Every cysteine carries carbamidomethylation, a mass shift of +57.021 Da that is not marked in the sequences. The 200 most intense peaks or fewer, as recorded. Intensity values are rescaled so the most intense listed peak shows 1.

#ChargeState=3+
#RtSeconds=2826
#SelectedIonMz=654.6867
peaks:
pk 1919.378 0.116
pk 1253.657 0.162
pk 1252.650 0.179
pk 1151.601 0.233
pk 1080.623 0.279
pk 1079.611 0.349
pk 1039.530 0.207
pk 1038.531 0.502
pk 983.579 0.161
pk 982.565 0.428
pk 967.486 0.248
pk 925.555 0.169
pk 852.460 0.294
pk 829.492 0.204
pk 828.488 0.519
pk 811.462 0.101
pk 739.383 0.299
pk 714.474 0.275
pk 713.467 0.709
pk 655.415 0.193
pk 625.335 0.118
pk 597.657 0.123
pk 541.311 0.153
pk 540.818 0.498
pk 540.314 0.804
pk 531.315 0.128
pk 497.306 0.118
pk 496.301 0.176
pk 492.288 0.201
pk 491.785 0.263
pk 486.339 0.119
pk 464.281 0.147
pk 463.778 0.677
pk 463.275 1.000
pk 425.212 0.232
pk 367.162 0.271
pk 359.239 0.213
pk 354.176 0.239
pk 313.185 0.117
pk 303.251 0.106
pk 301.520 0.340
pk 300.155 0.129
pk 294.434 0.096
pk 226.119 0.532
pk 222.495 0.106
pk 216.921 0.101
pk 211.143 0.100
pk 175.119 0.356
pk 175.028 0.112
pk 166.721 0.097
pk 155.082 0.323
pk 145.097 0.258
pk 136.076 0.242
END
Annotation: y9 (1038.53); y1 (175.12); b2-H2O (155.08); y6 (739.38); y7 (852.46); a2 (145.10); y8 (967.49); internal-PQQ (354.18); y10 (1151.60); internal-APQQ (425.21); y3 (359.24); y9 iso1 (1039.53); y11 (1252.65); y4 (496.30); y11 iso1 (1253.66); internal-LAD (300.16); y5 (625.34); y4 iso1 (497.31); internal-QAI (313.19)
Top hit: TAPQQAITLADLNEHALR [99%]
Elemental formula: C84H140N26O28
Theoretical neutral mass: 1961.0330 Da
Explained intensity: 31%
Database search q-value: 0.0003
Observed mass: 1961.038 Da
Order taken from the database: T1-I7, A16-L17

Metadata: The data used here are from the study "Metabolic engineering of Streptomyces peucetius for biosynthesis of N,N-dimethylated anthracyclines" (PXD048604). In terms of species, the sample is from Streptomyces peucetius subsp. caesius. The peptides come from proteins digested with trypsin. Precursors were fragmented using HCD; instrument: Q Exactive HF.